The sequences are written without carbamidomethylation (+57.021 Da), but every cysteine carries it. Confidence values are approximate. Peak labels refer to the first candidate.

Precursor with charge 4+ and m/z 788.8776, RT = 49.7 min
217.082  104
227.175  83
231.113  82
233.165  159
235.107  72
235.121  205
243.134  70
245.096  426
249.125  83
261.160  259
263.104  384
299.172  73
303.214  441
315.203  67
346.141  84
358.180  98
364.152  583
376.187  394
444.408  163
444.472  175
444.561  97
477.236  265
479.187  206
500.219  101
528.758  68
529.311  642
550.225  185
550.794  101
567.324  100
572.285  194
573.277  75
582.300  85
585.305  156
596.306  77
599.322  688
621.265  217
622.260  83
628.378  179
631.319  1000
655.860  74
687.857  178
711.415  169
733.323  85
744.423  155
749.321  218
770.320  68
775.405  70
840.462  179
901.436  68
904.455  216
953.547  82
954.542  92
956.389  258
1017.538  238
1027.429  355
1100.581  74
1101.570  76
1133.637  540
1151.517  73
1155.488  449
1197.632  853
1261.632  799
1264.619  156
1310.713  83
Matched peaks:
y2	303.214
y4	529.311
y5	628.378
y6	775.405
y7	904.455
y8	1017.538
y10	1261.632
y10(2+)	631.319
y11(2+)	687.857
b6	770.320
b8	956.389
b9	1027.429
b10	1155.488
y6-64	711.415
y7-64	840.462
y8-64	953.547
y9-64	1100.581
y10-64	1197.632
y10-64(2+)	599.322
y11-64	1310.713
y11-64(2+)	655.860
int. FTD-18	346.141
int. IPM(ox)	358.180
int. FTD	364.152
int. DFL	376.187
int. TDFL	477.236
int. PHED	479.187
int. PHEDA	550.225
int. PHEDAA	621.265
int. PM(ox)LEM(ox)V	733.323
y8-64 13C	954.542
Best candidate: YGWPHEDAAQFTDFLIPM(ox)LEM(ox)VPEKR
Posterior probability: 90%
Mods: oxidation on M18 and oxidation on M21
Error: +0.9 ppm
Backbone bonds with an ion: 12 of 25
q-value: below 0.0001
Protein's organism: Homo sapiens
Neutral mass: 3151.481 Da
Stretches of unproven order: Y1-E6, D7-A8, F11-L15, P17-M18, P23-E24, K25-R26

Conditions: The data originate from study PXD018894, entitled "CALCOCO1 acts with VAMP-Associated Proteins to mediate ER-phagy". The sample analysed here came from Homo sapiens. The sample: strain: Flp-In T-REx HEK293; material: cell lysate; genotype: stable expression of EGFP-CALCOCO1; treatment: bait: EGFP-CALCOCO1; extract: GFP immunoprecipitate. Cleavage enzyme: trypsin. Setup: Q Exactive, HCD.